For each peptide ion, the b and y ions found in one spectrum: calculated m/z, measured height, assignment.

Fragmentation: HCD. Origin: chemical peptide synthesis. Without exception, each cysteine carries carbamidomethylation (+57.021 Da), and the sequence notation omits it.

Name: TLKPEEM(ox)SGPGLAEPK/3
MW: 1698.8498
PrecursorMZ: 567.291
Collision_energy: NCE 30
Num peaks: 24
147.11 32 y1
187.11 6 y3^2
215.14 42 b2
244.17 82 y2
349.69 6 b6^2
356.21 69 y7^2
373.21 5 y3
384.72 10 y8^2
423.21 21 b7^2
444.25 20 y4
495.23 7 b9^2
501.75 4 y10^2
557.33 10 y5
614.35 31 y6
679.32 30 y13^2
698.37 24 b6
711.40 100 y7
743.37 59 y14^2
768.43 30 y8
799.91 8 y15^2
845.41 12 b7
855.46 35 y9
932.44 7 b8
989.46 11 b9

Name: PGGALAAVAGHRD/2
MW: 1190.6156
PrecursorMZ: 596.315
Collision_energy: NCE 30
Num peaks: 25
134.04 10 y1
155.08 11 b2
212.10 21 b3
283.14 82 b4
290.15 5 y2
396.22 44 b5
427.20 8 y3
455.25 4 y9^2
467.26 40 b6
484.23 32 y4
519.28 15 y11^2
529.80 12 b12^2
538.30 27 b7
547.79 16 y12^2
555.26 54 y5
637.37 14 b8
654.33 48 y6
708.40 8 b9
725.37 83 y7
796.41 100 y8
902.48 4 b11
909.49 39 y9
980.53 8 y10
1037.55 14 y11
1094.57 19 y12

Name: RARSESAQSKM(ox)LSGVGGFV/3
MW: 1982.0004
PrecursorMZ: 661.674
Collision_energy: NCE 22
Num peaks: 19
118.09 7 y1
265.15 20 y2
300.66 5 b5^2
379.20 7 y4
443.73 7 b8^2
487.24 5 b9^2
535.29 4 y6
551.29 10 b10^2
613.32 100 y12^2
622.32 8 y7
624.81 5 b11^2
681.35 15 b12^2
724.87 12 b13^2
735.40 5 y8
753.38 11 b14^2
802.91 29 b15^2
831.42 11 b16^2
859.93 39 b17^2
933.47 24 b18^2

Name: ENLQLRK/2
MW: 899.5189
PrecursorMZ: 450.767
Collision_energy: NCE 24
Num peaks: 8
147.11 100 y1
244.09 24 b2
303.21 11 y2
329.22 14 y5^2
386.25 23 y6^2
416.30 22 y3
544.36 29 y4
657.44 33 y5

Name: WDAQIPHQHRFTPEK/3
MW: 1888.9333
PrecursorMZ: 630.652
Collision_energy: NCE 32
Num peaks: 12
147.11 16 y1
302.11 20 b2
373.15 10 b3
373.21 17 y3
590.30 19 y9^2
638.83 100 y10^2
695.37 18 y11^2
794.92 48 y13^2
852.43 49 y14^2
914.48 12 y7
1042.54 13 y8
1276.65 28 y10

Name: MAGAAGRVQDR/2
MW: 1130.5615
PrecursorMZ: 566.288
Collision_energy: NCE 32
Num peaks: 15
175.12 100 y1
203.08 24 b2
260.11 19 b3
290.15 4 y2
331.14 10 b4
401.22 3 y7^2
402.18 3 b5
418.20 4 y3
465.25 10 y9^2
500.77 14 y10^2
517.27 11 y4
615.30 6 b7
714.37 6 b8
842.43 6 b9
957.46 92 b10

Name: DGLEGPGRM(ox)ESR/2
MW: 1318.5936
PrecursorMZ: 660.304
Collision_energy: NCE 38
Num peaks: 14
173.06 5 b2
175.12 26 y1
262.15 100 y2
286.14 20 b3
391.19 7 y3
415.18 3 b4
453.22 20 y8^2
472.20 1 b5
517.74 1 y9^2
538.23 2 y4
602.79 29 y11^2
626.28 1 b7
782.38 8 b8
1058.46 4 b10

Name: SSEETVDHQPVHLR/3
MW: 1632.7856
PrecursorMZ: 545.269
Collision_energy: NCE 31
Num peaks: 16
175.07 48 b2
175.12 49 y1
288.20 11 y2
304.11 6 b3
311.20 9 y5^2
425.26 30 y3
443.75 38 y7^2
501.27 25 y8^2
550.80 23 y9^2
601.33 66 y10^2
621.38 100 y5
665.85 66 y11^2
730.37 83 y12^2
773.88 30 y13^2
886.50 15 y7
1001.53 12 y8

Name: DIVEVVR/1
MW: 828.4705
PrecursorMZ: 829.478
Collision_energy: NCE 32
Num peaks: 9
175.12 54 y1
229.12 26 b2
274.19 14 y2
328.19 33 b3
373.26 40 y3
457.23 60 b4
556.30 39 b5
655.37 9 b6
714.45 100 y6

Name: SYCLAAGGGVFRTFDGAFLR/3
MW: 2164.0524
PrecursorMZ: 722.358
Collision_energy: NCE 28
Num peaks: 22
175.12 3 y1
251.10 13 b2
288.20 1 y2
411.13 31 b3
524.22 5 b4
541.79 1 y9^2
563.33 14 y5
595.25 5 b5
615.32 3 y10^2
620.30 1 b12^2
664.86 1 y11^2
666.29 2 b6
678.36 3 y6
693.37 5 y12^2
721.88 12 y13^2
750.39 62 y14^2
785.91 68 y15^2
821.43 100 y16^2
825.43 1 y7
877.97 48 y17^2
926.47 1 y8
957.99 40 y18^2